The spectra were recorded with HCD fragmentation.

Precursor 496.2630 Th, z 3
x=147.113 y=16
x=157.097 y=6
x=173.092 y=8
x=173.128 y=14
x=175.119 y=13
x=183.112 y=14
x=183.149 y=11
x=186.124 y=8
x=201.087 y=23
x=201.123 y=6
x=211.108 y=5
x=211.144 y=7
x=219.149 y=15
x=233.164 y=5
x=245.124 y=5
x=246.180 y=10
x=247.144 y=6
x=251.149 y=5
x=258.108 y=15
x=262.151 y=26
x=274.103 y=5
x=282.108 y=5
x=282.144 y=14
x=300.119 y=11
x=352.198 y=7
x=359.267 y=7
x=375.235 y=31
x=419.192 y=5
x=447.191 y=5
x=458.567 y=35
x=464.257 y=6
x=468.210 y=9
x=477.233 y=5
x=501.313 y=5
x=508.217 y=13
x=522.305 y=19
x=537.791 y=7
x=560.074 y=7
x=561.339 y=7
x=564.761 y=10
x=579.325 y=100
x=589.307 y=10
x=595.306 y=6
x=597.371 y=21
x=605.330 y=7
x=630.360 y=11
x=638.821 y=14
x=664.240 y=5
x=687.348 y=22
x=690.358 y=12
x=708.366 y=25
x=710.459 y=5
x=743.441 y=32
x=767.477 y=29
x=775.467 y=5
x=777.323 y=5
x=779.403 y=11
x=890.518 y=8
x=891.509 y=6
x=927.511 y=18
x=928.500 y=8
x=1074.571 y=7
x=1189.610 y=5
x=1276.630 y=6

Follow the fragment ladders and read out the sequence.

Neutral precursor mass: 1485.767 Da, from m/z 496.2630 at charge 3+.

y series, C-terminal end first, starting from the mass of water plus a proton (19.018):
y1 147.113: +128.095 = K
y2 246.180: +99.067 = V
y3 359.267: +113.087 = L/I
y5 597.371: +238.104 = possibly H + T
y6 710.459: +113.088 = L/I
y7 767.477: +57.018 = G
y8 927.511: +160.034 = C(+57.02)
y9 1074.571: +147.060 = F
y10 1189.610: +115.039 = D
y11 1276.630: +87.020 = S
MH+ exceeds the last y ion by 210.14, corresponding to possibly L/I + P

b ions read from the N-terminal end; the starting point is a proton (1.007):
b2 211.144: +210.137 = possibly L/I + P
b? 777.323: +566.179 = an unassigned stretch

That gives [gap 210.137]SDFC(cam)GL[gap 238.104]LVK; these steps do not settle the rest. Each L may be isoleucine.

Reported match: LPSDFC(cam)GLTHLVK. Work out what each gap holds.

LP accounts for the 210.137 gap (calc. 210.137).
TH accounts for the 238.104 gap (calc. 238.107).
The peptide's calculated mass is 1485.765 Da.

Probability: 0.99
Assignments: y1+ (147.113); y2+ (246.180); y3+ (359.267); y5+ (597.371); y6+ (710.459); y7+ (767.477); y8+ (927.511); y8++ (464.257); y9+ (1074.571); y9++ (537.791); y10+ (1189.610); y10++ (595.306); y11+ (1276.630); y11++ (638.821); y12++ (687.348); y12+++ (458.567); b2+ (211.144); b7+ (777.323); b10++ (564.761); y7-H2O++ (375.235); a2+ (183.149); PSD-H2O internal (282.108); PSD internal (300.119); LTH internal (352.198); PSDF internal (447.191); PSDFC(cam)G internal (664.240)